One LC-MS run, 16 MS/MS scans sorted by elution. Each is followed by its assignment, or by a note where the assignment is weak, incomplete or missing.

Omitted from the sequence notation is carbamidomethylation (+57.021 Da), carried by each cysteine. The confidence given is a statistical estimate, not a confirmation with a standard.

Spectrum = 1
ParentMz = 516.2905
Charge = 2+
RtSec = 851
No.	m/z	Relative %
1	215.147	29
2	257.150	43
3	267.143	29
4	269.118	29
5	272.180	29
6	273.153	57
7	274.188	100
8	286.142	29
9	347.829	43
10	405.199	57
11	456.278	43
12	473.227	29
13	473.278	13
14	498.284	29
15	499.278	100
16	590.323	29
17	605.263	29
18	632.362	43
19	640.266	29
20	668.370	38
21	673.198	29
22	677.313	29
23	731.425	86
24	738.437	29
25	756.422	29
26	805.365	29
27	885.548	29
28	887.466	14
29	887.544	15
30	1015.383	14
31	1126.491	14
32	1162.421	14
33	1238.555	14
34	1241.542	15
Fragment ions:
ion	m/z
y3	405.199
internal VVKE	456.278
b6	499.278
y5	632.362
y6	731.425
b8	756.422
Assignment: SGGVVVKEEK
Probability correct: 0.75

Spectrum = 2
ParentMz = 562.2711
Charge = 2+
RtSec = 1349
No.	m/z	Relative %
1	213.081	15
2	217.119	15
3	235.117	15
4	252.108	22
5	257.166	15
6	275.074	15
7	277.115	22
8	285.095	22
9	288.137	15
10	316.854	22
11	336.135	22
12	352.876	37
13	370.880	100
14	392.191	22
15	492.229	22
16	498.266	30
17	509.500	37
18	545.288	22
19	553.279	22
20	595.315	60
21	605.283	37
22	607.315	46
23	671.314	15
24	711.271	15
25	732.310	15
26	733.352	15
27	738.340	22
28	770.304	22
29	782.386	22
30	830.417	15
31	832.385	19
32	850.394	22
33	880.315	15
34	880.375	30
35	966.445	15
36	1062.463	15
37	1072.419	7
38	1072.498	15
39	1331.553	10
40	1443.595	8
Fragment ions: none made
Assignment: no reliable match

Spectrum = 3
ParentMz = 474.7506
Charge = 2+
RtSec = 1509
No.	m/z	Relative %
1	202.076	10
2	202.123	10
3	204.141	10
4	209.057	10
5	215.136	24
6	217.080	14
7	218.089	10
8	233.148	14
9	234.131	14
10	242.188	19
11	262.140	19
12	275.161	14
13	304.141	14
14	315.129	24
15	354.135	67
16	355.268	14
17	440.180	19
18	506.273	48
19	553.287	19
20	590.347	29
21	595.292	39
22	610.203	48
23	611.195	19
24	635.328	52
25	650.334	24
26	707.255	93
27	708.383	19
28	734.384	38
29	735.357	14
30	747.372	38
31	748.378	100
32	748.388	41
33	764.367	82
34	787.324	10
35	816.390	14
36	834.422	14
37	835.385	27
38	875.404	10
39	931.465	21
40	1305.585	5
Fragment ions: none made
Assignment: no reliable match

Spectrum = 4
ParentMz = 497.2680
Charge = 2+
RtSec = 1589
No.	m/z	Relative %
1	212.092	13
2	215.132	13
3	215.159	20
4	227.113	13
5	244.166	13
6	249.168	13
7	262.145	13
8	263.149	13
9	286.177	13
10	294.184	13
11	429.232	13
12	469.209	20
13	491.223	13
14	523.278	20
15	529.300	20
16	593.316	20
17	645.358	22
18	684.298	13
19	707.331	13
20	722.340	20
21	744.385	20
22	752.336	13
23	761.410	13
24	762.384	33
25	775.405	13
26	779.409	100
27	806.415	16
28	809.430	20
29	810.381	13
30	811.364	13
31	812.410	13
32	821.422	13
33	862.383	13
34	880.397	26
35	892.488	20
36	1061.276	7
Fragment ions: none made
Assignment: unknown

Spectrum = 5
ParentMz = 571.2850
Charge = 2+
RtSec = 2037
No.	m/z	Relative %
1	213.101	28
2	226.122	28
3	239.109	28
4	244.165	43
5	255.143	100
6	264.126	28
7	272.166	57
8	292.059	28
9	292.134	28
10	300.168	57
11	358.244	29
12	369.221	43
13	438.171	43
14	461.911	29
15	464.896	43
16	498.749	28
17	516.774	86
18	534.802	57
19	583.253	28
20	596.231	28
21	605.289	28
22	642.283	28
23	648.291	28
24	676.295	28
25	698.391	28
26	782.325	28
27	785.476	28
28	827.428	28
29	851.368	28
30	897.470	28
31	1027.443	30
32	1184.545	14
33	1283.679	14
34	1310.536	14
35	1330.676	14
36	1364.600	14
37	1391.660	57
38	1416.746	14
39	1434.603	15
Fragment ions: none made
Assignment: not identified

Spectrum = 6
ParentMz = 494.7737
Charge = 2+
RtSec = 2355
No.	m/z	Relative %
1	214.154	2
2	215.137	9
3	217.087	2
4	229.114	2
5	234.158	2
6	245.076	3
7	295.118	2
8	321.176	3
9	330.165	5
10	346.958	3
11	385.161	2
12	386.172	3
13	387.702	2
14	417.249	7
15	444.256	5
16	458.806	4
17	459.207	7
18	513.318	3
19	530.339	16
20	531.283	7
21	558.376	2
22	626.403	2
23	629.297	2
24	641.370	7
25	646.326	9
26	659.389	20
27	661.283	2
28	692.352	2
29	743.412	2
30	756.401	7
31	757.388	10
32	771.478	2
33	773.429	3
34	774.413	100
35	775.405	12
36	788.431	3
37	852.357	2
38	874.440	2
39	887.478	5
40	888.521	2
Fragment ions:
ion	m/z
b2	215.137
internal ED	245.076
y6 2+	387.702
y3	417.249
y7 2+	444.256
b4	459.207
y4-NH3	513.318
y4	530.339
y6-H2O	756.401
y6-NH3	757.388
y6	774.413
y7	887.478
Assignment: TIEDLRNK
Probability correct: 0.45
Also possible: TIDELRNK [0.10]

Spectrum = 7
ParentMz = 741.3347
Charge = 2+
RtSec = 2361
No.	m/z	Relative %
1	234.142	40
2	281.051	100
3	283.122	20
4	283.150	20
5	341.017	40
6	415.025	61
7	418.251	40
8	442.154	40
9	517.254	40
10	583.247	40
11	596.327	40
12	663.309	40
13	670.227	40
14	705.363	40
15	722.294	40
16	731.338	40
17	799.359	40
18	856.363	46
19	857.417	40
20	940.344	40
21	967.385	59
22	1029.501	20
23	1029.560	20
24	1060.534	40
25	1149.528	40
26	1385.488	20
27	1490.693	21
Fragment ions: none made
Assignment: not identified

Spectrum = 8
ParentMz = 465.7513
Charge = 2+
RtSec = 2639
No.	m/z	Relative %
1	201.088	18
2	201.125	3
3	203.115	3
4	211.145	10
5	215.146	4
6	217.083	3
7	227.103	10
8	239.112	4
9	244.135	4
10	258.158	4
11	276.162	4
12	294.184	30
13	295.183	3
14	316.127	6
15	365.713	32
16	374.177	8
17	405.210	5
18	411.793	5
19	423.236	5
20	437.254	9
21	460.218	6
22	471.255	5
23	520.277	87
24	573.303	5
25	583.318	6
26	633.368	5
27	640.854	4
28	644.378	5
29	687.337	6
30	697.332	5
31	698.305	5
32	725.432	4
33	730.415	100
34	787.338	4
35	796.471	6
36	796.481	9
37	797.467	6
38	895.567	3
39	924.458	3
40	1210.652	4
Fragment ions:
ion	m/z
b2	201.088
internal PI	211.145
internal EP	227.103
y2	294.184
y6 2+	365.713
internal PEF	374.177
y3-H2O	405.210
y4	520.277
y5	633.368
y6	730.415
Assignment: AEPIPEFK
Probability correct: 0.85
Calculated monoisotopic mass: 929.4858 Da

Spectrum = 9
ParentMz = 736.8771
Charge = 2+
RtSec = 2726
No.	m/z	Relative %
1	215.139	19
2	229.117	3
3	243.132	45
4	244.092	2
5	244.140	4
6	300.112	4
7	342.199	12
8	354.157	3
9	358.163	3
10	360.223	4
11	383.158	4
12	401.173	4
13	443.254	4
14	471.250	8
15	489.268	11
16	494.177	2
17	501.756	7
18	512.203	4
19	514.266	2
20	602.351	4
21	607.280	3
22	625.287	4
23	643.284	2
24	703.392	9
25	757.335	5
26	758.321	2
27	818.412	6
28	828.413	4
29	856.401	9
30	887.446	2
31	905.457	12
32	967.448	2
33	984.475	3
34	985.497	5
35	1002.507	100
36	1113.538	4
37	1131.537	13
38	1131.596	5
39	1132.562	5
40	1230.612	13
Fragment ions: none made
Assignment: not identified

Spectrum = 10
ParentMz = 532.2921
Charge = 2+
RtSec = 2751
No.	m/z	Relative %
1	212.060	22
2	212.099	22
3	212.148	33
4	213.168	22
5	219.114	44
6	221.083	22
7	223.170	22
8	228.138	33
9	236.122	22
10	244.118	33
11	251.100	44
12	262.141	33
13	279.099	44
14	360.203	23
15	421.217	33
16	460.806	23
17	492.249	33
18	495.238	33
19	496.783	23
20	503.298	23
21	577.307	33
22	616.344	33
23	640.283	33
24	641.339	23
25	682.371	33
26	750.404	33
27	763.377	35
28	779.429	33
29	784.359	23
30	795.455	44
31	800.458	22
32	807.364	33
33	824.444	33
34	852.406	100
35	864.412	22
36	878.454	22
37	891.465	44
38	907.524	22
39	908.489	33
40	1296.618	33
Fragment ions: none made
Assignment: unassigned

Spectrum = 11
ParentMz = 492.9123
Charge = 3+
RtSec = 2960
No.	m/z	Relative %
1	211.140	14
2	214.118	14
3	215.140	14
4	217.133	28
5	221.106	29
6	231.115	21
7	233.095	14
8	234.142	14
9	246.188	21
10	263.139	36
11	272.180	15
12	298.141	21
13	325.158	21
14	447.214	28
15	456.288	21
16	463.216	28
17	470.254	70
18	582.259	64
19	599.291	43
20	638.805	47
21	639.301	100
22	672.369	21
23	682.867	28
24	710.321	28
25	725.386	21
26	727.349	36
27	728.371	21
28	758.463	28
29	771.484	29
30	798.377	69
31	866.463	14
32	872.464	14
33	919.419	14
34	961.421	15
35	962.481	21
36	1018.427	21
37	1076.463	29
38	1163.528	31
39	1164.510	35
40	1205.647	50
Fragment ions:
ion	m/z
y3	470.254
y9 2+	582.259
y4	599.291
y10 2+	638.805
y5-NH3	710.321
y5	727.349
y6	798.377
y8	1076.463
y9	1163.528
Assignment: TVISDYAQEHWK
Probability correct: 0.90
Calculated monoisotopic mass: 1475.7045 Da

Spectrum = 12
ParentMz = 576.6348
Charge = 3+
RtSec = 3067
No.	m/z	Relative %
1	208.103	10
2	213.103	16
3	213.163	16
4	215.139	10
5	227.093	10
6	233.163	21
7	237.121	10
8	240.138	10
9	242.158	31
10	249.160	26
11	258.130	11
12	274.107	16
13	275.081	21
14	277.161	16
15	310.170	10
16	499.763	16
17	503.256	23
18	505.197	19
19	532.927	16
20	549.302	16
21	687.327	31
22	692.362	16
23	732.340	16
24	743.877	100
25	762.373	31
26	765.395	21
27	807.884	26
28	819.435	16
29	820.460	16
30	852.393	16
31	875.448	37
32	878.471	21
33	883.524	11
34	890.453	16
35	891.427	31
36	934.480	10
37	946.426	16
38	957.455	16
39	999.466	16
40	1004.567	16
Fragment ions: none made
Assignment: none found

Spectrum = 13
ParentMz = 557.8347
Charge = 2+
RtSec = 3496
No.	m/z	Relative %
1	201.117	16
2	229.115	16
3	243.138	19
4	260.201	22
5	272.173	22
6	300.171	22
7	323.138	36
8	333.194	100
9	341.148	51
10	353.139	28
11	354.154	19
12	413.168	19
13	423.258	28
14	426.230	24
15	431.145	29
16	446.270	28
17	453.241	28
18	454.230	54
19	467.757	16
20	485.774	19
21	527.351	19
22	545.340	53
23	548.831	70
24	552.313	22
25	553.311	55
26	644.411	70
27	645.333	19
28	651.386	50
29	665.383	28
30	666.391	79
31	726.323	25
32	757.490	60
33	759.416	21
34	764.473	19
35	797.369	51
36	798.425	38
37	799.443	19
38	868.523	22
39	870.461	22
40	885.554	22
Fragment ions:
ion	m/z
internal IW-CO	272.173
internal IW	300.171
y2	333.194
b3-NH3	341.148
y3	446.270
b4-H2O	453.241
b4-NH3	454.230
y4	545.340
prec-H2O 2+	548.831
b5-H2O	552.313
y5	644.411
b6-H2O	651.386
y6	757.490
b7-H2O	764.473
y7-NH3	868.523
y7	885.554
Assignment: QTQIVVIWK
Probability correct: 0.99
Calculated monoisotopic mass: 1113.6546 Da

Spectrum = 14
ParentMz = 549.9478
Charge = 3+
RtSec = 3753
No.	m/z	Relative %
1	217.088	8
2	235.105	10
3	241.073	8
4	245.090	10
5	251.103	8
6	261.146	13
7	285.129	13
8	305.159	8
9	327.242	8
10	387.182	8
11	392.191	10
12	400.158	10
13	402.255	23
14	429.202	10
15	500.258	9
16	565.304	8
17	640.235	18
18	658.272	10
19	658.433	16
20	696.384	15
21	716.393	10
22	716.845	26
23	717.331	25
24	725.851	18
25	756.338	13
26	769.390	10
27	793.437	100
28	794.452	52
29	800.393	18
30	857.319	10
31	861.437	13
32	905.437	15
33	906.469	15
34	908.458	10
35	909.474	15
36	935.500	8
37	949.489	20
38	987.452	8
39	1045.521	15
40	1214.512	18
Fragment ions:
ion	m/z
y6	696.384
y12-NH3 2+	716.845
y7	793.437
y8	908.458
y9	1045.521
Assignment: VVQEFHDPFFAGVR
Probability correct: 0.90
Calculated monoisotopic mass: 1646.8205 Da

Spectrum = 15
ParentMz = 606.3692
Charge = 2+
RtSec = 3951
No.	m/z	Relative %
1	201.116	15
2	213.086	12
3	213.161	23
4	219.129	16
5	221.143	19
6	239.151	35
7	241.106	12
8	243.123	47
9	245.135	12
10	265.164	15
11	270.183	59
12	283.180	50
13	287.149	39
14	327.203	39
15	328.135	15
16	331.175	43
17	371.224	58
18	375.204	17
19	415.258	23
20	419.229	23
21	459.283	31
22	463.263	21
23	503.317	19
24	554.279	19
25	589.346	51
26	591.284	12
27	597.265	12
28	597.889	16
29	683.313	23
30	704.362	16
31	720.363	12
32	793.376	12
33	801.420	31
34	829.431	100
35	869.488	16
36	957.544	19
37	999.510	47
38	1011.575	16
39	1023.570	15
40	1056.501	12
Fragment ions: none made
Assignment: none found

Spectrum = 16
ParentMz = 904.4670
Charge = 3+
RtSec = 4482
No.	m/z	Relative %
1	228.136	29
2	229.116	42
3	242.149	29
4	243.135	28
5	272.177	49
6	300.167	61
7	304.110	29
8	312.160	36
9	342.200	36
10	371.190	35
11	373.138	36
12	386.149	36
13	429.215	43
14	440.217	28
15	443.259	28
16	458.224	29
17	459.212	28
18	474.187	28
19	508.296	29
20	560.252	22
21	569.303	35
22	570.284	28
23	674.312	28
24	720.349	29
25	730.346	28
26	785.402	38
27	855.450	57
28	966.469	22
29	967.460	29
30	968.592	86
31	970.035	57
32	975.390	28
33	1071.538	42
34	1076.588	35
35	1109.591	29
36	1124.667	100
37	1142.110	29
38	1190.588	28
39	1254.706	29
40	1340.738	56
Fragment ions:
ion	m/z
a2	272.177
b2	300.167
internal QED	373.138
b3	429.215
b4	560.252
y9	968.592
y18 2+	970.035
y20 2+	1076.588
y11	1124.667
y21 2+	1142.110
y13	1340.738
Assignment: LWEMNVIQEDLSEGVSSAIRPLPK
Probability correct: 0.90
Calculated monoisotopic mass: 2710.4000 Da

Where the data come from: The specimen is from Oncorhynchus mykiss. Conditions of this sample: material: posterior intestinal mucosa; treatment: Yersinia ruckeri biotype 2 (A7959-11) bath exposure; time: 3 days post exposure; extract: FASP tryptic digest. Digested with trypsin. The instrument in this experiment was TripleTOF 5600.